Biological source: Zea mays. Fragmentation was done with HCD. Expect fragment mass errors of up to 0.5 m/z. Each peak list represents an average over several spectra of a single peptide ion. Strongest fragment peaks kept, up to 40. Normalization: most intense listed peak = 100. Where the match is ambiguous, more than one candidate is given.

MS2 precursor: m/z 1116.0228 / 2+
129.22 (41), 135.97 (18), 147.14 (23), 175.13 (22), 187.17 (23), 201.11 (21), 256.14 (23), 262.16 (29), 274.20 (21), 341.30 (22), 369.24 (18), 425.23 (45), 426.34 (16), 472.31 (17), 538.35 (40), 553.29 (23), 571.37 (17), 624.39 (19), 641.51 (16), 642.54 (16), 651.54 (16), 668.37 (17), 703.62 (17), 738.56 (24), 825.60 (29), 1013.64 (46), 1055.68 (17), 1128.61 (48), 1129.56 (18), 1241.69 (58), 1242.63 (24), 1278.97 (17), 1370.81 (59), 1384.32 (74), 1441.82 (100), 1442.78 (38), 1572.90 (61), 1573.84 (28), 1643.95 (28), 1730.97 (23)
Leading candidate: GESLNSAMAELDSTSSLLYDK
Chance of being right: 99%
PTMs: none | Formula: C93H151N23O38S | Backbone bonds with an ion: 17 of 20
Assignments: 147.14 [y(1)]; 262.16 [y(2)]; 425.23 [y(3)]; 538.35 [y(4)]; 651.54 [y(5)]; 738.56 [y(6)]; 825.60 [y(7)]; 1013.64 [y(9)]; 1128.61 [y(10)]; 1241.69 [y(11)]; 1370.81 [y(12)]; 1441.82 [y(13)]; 1572.90 [y(14)]; 1643.95 [y(15)]; 1730.97 [y(16)]; 187.17 [b(2)]; 274.20 [b(3)]; 129.22 [y(1)-H2O]; 256.14 [b(3)-H2O]; 369.24 [b(4)-H2O]; 571.37 [b(6)-NH3]; 641.51 [b(7)-H2O]; 642.54 [b(7)-NH3]; 135.97 [Imm-Y]; 426.34 [y(3) 13C]; 1129.56 [y(10) 13C]; 1242.63 [y(11) 13C]; 1442.78 [y(13) 13C]; 1573.84 [y(14) 13C]